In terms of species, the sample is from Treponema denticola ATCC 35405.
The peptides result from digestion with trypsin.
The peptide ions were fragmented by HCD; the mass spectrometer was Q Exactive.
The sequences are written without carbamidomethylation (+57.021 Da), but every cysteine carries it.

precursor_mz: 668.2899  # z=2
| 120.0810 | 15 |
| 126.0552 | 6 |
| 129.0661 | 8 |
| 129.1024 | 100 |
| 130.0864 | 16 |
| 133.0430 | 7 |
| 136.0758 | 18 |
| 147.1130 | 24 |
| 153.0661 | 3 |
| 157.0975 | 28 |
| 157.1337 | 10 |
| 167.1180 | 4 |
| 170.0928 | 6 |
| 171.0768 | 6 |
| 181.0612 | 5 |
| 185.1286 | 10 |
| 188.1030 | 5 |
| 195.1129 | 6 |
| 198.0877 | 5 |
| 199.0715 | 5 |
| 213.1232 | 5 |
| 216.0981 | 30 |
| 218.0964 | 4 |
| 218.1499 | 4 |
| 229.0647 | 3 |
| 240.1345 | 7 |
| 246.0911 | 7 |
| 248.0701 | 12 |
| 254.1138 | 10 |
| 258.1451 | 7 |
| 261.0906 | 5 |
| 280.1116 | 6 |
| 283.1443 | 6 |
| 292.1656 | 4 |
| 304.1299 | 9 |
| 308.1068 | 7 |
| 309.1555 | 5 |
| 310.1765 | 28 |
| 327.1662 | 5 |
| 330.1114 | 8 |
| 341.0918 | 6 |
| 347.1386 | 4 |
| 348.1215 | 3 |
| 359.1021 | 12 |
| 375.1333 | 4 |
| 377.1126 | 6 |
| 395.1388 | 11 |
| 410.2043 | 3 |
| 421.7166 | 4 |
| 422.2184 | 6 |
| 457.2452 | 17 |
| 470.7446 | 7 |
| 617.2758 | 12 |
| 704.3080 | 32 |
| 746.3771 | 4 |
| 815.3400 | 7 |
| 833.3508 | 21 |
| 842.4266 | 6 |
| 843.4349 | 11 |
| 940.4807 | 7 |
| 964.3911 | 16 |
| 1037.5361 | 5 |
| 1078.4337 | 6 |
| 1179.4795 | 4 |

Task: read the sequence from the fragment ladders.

The precursor at m/z 668.2899, charge 2+, has a neutral mass of 1334.565 Da.

With water plus a proton (19.018) as the starting point, the y ladder from the C-terminus reads:
y1 147.1130: +128.0952 = K
y2 310.1765: +163.0635 = Y
y3 457.2452: +147.0687 = F
y4 617.2758: +160.0306 = C(+57.02)
y5 704.3080: +87.0322 = S
y6 833.3508: +129.0428 = E
y7 964.3911: +131.0403 = M
y8 1078.4337: +114.0426 = N
y9 1179.4795: +101.0458 = T
Remainder from the last y ion to MH+: 156.09 = maybe R, or G + V; order not shown

Take a proton (1.007) as the start and read the b series from the N-terminus:
b? 157.0975: +156.0902 = maybe R, or G + V; order not shown
b? 258.1451: +101.0476 = T

From these steps alone: <gap 156.0902>TNMESCFYK.

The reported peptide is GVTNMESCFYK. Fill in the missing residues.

156.0902 Da is GV, whose residues add up to 156.090.
Calculated mass 1334.564 Da; observed 1334.565 Da.

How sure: 0.99
Ions assigned:
- 147.11: y1
- 310.18: y2
- 457.25: y3
- 617.28: y4
- 704.31: y5
- 833.35: y6
- 964.39: y7
- 1078.43: y8
- 1179.48: y9
- 157.10: b2
- 258.15: b3
- 130.09: y1-NH3
- 292.17: y2-H2O
- 815.34: y6-H2O
- 240.13: b3-H2O
- 129.10: a2
- 188.10: int(TN-CO)
- 198.09: int(TN-H2O)
- 216.10: int(TN)
- 218.10: int(NM-CO)
- 246.09: int(NM)
- 248.07: int(SC)
- 261.09: int(ME)
- 280.11: int(CF-CO)
- 308.11: int(CF)
- 330.11: int(MES-H2O)
- 347.14: int(TNM)
- 348.12: int(MES)
- 359.10: int(ESC-H2O)
- 375.13: int(NME)
- 377.11: int(ESC)
- 395.14: int(SCF)
- 120.08: imm. F
- 133.04: imm. C(cam)
- 136.08: imm. Y